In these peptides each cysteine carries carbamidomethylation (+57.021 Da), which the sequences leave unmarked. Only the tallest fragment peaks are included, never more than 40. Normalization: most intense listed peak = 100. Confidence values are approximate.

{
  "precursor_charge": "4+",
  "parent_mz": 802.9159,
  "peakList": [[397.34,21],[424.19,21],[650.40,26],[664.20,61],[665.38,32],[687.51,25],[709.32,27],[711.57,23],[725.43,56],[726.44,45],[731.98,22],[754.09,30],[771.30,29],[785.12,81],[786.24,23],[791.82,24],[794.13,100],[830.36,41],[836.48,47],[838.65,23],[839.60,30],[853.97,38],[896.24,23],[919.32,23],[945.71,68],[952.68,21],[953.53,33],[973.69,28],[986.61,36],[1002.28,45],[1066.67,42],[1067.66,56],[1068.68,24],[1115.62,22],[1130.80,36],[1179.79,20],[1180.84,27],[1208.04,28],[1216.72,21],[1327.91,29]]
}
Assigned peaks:
y6: 650.40
y8 +DA: 836.48
b15^2: 771.30
b17^2 +SY: 896.24
b18^2 +V: 945.71
b19^2 +L: 1002.28
b20^2 +E: 1066.67
b20^3: 711.57
b21^2 +Q: 1130.80
b21^3: 754.09
b23^3 +LD: 830.36
b24^3 +A: 853.97
b26^3 +PV: 919.32
b27^3 +Y: 973.69
b22^3 or y14^2: 791.82
Peptide: GIFLTHGHEHAIGAVSYVLEQLDAPVYGSK
ID confidence: 90%
Error: -0.3 ppm
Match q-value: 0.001
Source protein: Ribonuclease J 2 (rnj2, Q99UJ7)
Residues: 71-100
Taxon: Staphylococcus aureus
Observed mass: 3207.634 Da
Order taken from the database: G1-V15, S16-Y17, P25-V26, G28-K30

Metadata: Species sampled: Staphylococcus aureus subsp. aureus str. Newman. Sample conditions: strain: Newman; material: cells; medium: chemically defined medium without methionine; treatment: methionine addition after methionine deprivation; dose: 10 mM methionine. Proteins were cut into peptides with trypsin. The fragment scans are low resolution (about ±0.5 m/z).